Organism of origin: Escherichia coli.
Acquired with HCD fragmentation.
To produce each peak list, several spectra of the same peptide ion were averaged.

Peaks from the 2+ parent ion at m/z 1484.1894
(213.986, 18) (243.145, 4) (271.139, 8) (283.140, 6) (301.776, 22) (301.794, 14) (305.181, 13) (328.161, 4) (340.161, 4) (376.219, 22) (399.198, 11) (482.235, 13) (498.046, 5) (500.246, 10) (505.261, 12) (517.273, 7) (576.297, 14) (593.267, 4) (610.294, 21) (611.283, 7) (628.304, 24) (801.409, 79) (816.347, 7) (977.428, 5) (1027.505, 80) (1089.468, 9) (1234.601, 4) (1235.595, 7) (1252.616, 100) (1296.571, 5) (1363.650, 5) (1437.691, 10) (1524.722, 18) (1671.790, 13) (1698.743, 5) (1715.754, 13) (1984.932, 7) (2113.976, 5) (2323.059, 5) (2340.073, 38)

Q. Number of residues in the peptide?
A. The peptide has 29 residues.

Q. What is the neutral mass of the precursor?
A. 2966.364 Da, calculated as (m/z − 1.00728) × 2.

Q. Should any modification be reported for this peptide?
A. None to report.

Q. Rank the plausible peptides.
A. AAGAQTQPEEGQQFSGQPQPEPQAEAGTK (99%)

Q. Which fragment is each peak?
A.
243.145: a4
271.139: b4
283.140: int(GQP)
305.181: y3
328.161: int(AGAQ)
376.219: y4
399.198: b5
482.235: b6-H2O
500.246: b6
505.261: y5
576.297: y6
610.294: b7-H2O
611.283: b7-NH3
628.304: b7
801.409: y8
1027.505: y10
1235.595: y12-NH3
1252.616: y12
1296.571: b13
1363.650: y13-NH3
1437.691: y14
1524.722: y15
1671.790: y16
1698.743: b17-NH3
1715.754: b17
1984.932: y19
2113.976: y20
2323.059: y22-NH3
2340.073: y22

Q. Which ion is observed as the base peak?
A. m/z 1252.616 is assigned as y12, that is, the last 12 residues (PQPEPQAEAGTK), charge 1+.

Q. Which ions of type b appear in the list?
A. b4, b5, b6, b7, b13 and b17.

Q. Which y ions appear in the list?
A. y3, y4, y5, y6, y8, y10, y12, y14, y15, y16, y19, y20 and y22.

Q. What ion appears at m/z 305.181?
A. The m/z 305.181 peak is y3, meaning the last 3 residues (GTK), charge 1+.